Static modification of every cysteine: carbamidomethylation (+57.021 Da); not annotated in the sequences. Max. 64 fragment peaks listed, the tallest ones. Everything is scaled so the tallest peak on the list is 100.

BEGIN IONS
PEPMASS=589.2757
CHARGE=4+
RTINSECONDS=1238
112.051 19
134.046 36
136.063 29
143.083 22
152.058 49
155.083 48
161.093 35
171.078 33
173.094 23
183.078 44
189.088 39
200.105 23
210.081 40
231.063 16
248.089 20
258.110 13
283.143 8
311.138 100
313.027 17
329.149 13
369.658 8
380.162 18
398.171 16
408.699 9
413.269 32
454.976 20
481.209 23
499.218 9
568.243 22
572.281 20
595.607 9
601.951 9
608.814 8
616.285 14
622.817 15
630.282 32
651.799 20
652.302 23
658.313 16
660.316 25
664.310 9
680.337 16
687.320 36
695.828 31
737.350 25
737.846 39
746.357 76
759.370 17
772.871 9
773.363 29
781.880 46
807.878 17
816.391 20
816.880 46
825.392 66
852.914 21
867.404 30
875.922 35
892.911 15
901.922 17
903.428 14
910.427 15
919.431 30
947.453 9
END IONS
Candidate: EAQSTSTSATAASHTRHPEGVND (prob. 0.99)
Modified residues: none; Formula: C93H148N32O40; Calculated monoisotopic mass: 2353.0531 Da; Precursor error: +8.8 ppm; Matched intensity: 67%; Measured neutral mass: 2353.074 Da
Peak identities:
y1: 134.046
int. AA: 143.083
int. ST-CO: 161.093
int. ST-H2O: 171.078
a2: 173.094
b2-H2O: 183.078
int. ST: 189.088
int. AQ: 200.105
y2-NH3: 231.063
y2: 248.089
b3-H2O: 311.138
b3: 329.149
b4-H2O: 398.171
b5-H2O: 499.218
y10-H2O++: 572.281
y11-NH3++: 616.285
y6: 630.282
y12-NH3++: 651.799
y12-NH3++ 13C: 652.302
y12++: 660.316
y13-NH3++: 687.320
y13++: 695.828
y14-H2O++: 737.350
y14-NH3++: 737.846
y14++: 746.357
y15-H2O++: 772.871
y15-NH3++: 773.363
y15++: 781.880
y16-H2O++: 816.391
y16-NH3++: 816.880
y16++: 825.392
y17-NH3++: 867.404
y17++: 875.922
y18-H2O++: 910.427
y18++: 919.431

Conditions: Species of origin: Homo sapiens. Ions fragmented via HCD.